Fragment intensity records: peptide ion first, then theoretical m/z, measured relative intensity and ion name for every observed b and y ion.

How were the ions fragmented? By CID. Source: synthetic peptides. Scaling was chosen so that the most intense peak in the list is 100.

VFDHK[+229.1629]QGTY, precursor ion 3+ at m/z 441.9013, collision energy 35
182.081;25 [y(1)]
247.144;8 [b(2)]
283.129;5 [y(2)]
340.150;4 [y(3)]
362.171;2 [b(3)]
413.237;2 [y(5)^2+]
428.748;11 [b(5)^2+]
468.209;2 [y(4)]
481.766;4 [y(6)^2+]
492.777;41 [b(6)^2+]
499.230;1 [b(4)]
521.288;21 [b(7)^2+]
539.280;59 [y(7)^2+]
571.811;100 [b(8)^2+]
612.814;66 [y(8)^2+]

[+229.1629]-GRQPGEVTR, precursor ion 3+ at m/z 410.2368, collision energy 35
175.119;37 [y(1)]
188.121;2 [y(3)^2+]
222.150;52 [b(2)^2+]
252.642;1 [y(4)^2+]
276.167;14 [y(2)]
281.153;1 [y(5)^2+]
286.179;41 [b(3)^2+]
287.192;11 [b(1)]
329.680;48 [y(6)^2+]
334.706;5 [b(4)^2+]
363.216;11 [b(5)^2+]
375.235;55 [y(3)]
393.709;4 [y(7)^2+]
427.738;100 [b(6)^2+]
443.293;24 [b(2)]
471.759;2 [y(8)^2+]
477.272;46 [b(7)^2+]
504.278;33 [y(4)]
527.796;99 [b(8)^2+]
561.299;30 [y(5)]
658.352;64 [y(6)]
786.410;5 [y(7)]
854.468;1 [b(6)]

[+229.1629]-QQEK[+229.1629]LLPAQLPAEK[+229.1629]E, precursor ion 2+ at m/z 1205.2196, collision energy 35
486.287;3 [b(2)]
505.318;15 [y(2)]
615.330;13 [b(3)]
634.361;6 [y(3)]
683.927;2 [b(8)^2+]
705.398;4 [y(4)]
747.956;7 [b(9)^2+]
802.451;75 [y(5)]
804.498;9 [b(10)^2+]
853.024;1 [b(11)^2+]
888.543;5 [b(12)^2+]
898.058;9 [y(12)^2+]
915.535;23 [y(6)]
953.064;6 [b(13)^2+]
962.580;4 [y(13)^2+]
972.588;37 [b(4)]
1026.609;20 [y(14)^2+]
1043.593;8 [y(7)]
1085.672;100 [b(5)]
1114.631;8 [y(8)]
1131.693;37 [b(14)^2+]
1211.683;21 [y(9)]
1295.809;3 [b(7)]
1324.767;20 [y(10)]
1366.846;8 [b(8)]
1437.851;8 [y(11)]
1494.904;22 [b(9)]
1607.989;31 [b(10)]
1776.078;4 [b(12)]
1795.109;5 [y(12)]
1905.121;7 [b(13)]
1924.152;2 [y(13)]

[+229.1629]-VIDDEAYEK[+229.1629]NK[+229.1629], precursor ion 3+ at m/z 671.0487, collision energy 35
329.239;36 [b(1)]
376.276;15 [y(1)]
424.292;55 [y(3)^2+]
442.323;16 [b(2)]
488.813;15 [y(4)^2+]
490.319;23 [y(2)]
557.350;92 [b(3)]
570.345;28 [y(5)^2+]
605.863;91 [y(6)^2+]
672.377;12 [b(4)]
727.898;100 [y(8)^2+]
761.414;25 [b(9)^2+]
785.412;26 [y(9)^2+]
801.419;31 [b(5)]
818.435;35 [b(10)^2+]
841.954;62 [y(10)^2+]
847.577;12 [y(3)]
872.456;16 [b(6)]
976.619;7 [y(4)]
1035.520;8 [b(7)]
1139.682;4 [y(5)]
1164.562;19 [b(8)]
1210.720;2 [y(6)]
1682.900;1 [y(10)]

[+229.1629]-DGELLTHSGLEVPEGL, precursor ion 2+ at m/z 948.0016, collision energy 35
345.197;3 [b(1)]
415.219;34 [y(4)]
514.287;5 [y(5)]
531.261;4 [b(3)]
541.788;5 [b(8)^2+]
570.298;7 [b(9)^2+]
626.840;14 [b(10)^2+]
644.345;5 [b(4)]
682.875;8 [y(13)^2+]
691.362;87 [b(11)^2+]
740.896;100 [b(12)^2+]
756.414;1 [y(7)]
757.429;10 [b(5)]
789.422;5 [b(13)^2+]
813.435;2 [y(8)]
853.944;20 [b(14)^2+]
858.477;10 [b(6)]
882.454;13 [b(15)^2+]
900.467;3 [y(9)]
995.536;10 [b(7)]
1037.526;3 [y(10)]
1082.568;5 [b(8)]
1138.574;4 [y(11)]
1139.589;3 [b(9)]
1251.658;2 [y(12)]
1252.673;8 [b(10)]
1364.742;2 [y(13)]
1381.716;15 [b(11)]
1480.785;72 [b(12)]
1550.806;4 [y(15)]

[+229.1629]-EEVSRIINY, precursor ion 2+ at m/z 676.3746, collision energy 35
296.124;12 [y(2)]
359.213;31 [b(1)]
409.208;2 [y(3)]
415.732;70 [b(5)^2+]
472.274;27 [b(6)^2+]
488.255;65 [b(2)]
497.272;2 [y(8)^2+]
522.292;3 [y(4)]
528.816;75 [b(7)^2+]
585.838;100 [b(8)^2+]
587.324;59 [b(3)]
765.425;22 [y(6)]
830.457;11 [b(5)]
864.494;59 [y(7)]
943.541;5 [b(6)]
993.536;47 [y(8)]
1056.625;13 [b(7)]
1170.668;2 [b(8)]

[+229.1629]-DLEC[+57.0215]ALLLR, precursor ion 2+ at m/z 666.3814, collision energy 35
288.203;6 [y(2)]
345.197;55 [b(1)]
401.287;8 [y(3)]
458.281;19 [b(2)]
514.371;9 [y(4)]
585.408;11 [y(5)]
587.324;53 [b(3)]
745.439;59 [y(6)]
747.354;19 [b(4)]
818.392;66 [b(5)]
874.482;32 [y(7)]
931.476;100 [b(6)]
987.566;68 [y(8)]
1044.560;87 [b(7)]
1157.644;40 [b(8)]